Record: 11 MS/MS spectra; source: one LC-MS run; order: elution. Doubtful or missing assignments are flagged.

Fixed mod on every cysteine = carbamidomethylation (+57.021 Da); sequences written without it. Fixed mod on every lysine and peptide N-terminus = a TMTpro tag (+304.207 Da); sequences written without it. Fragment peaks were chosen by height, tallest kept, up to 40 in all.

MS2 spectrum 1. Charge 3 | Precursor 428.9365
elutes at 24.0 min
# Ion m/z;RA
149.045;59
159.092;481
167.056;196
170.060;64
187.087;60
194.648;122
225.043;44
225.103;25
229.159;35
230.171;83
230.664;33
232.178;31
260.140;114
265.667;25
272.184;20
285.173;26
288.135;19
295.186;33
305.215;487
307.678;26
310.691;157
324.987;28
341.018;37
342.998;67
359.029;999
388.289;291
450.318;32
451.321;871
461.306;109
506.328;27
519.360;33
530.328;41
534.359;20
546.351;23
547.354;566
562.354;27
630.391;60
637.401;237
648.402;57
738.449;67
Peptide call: no confident match

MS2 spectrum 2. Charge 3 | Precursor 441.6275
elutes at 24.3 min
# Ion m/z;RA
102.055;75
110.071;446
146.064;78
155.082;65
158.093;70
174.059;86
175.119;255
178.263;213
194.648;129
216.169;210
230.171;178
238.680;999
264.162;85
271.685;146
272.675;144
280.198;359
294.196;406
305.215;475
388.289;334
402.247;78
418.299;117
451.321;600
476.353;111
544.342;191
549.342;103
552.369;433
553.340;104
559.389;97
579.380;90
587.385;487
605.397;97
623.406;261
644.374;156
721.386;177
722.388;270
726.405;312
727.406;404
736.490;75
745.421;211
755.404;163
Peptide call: no reliable match

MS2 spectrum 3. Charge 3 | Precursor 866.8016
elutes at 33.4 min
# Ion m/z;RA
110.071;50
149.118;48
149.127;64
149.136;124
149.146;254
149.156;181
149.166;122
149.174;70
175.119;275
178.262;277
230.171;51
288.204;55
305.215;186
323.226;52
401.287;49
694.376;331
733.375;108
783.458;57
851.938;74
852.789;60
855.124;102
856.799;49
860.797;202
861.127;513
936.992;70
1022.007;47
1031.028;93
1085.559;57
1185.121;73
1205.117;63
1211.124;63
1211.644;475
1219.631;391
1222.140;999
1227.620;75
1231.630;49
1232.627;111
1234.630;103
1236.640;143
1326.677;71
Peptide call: FQTFSAARSSDDRLSSHLLR, probability 0.45
Peaks accounted for: precursor-NH3+++ 861.13 | y10 1211.64 | b10++ 694.38 | y1 175.12 | precursor-H2O+++ 860.80 | intact tag 305.22 | b16++ 1031.03 | y2 288.20 | imm H 110.07 | y3 401.29 | b16-H2O++ 1022.01

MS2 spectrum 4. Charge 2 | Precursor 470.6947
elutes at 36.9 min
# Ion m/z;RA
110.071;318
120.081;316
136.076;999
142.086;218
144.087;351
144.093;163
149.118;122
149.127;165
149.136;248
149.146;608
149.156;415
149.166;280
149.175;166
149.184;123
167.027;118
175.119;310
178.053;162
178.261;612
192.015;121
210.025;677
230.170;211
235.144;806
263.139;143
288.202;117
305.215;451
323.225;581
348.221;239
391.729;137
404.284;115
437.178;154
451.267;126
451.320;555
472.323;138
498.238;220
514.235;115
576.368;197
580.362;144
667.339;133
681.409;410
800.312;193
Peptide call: unknown

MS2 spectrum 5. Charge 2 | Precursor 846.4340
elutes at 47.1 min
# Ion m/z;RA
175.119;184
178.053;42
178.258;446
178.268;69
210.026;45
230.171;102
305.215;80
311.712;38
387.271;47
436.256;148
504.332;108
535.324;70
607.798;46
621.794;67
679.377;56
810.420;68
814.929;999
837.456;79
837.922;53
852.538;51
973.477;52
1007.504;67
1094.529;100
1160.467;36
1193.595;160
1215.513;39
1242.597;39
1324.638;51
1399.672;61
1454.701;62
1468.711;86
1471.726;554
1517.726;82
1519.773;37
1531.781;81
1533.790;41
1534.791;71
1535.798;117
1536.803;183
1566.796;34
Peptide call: not identified

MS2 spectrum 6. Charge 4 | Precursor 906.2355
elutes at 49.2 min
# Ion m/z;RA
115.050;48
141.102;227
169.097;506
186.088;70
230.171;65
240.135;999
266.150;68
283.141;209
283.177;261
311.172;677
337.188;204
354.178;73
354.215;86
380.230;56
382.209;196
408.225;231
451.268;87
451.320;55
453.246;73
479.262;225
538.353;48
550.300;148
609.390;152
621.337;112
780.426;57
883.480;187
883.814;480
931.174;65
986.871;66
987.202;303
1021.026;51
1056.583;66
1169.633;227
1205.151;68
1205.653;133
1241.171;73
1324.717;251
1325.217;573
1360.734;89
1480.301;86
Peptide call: unassigned

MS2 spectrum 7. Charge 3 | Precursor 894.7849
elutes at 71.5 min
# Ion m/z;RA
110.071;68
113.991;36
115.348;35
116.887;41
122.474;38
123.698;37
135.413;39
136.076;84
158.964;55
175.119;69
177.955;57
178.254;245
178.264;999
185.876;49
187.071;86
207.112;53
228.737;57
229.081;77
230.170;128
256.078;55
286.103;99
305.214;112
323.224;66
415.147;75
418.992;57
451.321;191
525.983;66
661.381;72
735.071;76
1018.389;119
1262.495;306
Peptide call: no reliable match

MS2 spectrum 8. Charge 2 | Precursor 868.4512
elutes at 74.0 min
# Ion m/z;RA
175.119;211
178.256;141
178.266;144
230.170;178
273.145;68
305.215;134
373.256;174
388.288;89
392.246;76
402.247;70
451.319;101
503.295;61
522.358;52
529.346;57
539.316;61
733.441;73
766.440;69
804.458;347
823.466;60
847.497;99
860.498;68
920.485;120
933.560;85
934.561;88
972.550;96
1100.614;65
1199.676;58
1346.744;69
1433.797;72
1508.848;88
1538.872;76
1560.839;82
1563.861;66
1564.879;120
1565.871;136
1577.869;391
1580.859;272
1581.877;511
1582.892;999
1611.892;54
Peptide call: unidentified

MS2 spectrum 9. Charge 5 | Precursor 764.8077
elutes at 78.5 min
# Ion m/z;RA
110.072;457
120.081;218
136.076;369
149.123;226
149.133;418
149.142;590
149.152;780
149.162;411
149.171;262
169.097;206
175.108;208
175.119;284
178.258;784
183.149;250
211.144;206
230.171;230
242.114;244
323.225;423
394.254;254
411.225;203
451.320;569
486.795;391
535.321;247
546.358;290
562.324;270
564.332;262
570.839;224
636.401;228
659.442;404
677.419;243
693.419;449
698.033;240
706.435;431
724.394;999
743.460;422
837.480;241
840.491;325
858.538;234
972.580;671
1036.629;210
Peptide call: unidentified

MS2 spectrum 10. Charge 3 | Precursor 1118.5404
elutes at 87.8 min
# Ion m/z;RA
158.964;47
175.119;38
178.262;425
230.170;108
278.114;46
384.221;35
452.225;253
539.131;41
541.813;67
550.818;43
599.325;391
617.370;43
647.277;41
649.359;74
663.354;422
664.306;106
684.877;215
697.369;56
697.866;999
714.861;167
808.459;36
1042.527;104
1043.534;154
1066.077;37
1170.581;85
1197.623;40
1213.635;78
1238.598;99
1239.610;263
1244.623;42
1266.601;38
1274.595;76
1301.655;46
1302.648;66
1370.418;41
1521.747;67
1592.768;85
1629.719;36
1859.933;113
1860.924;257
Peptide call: not identified

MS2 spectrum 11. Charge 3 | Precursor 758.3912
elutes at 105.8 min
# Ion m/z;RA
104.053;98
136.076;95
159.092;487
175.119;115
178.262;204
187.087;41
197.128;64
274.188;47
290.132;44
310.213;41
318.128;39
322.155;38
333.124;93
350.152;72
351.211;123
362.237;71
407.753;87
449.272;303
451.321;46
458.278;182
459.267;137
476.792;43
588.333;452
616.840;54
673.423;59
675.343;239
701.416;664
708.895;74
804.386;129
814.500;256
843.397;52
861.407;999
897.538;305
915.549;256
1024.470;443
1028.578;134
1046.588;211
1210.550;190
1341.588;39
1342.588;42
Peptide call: unknown

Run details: Source species: Mus musculus. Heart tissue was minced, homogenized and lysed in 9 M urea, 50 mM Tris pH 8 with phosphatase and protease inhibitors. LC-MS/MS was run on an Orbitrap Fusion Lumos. The digesting enzyme was trypsin. Instrument: Orbitrap Fusion Lumos; fragmentation: HCD.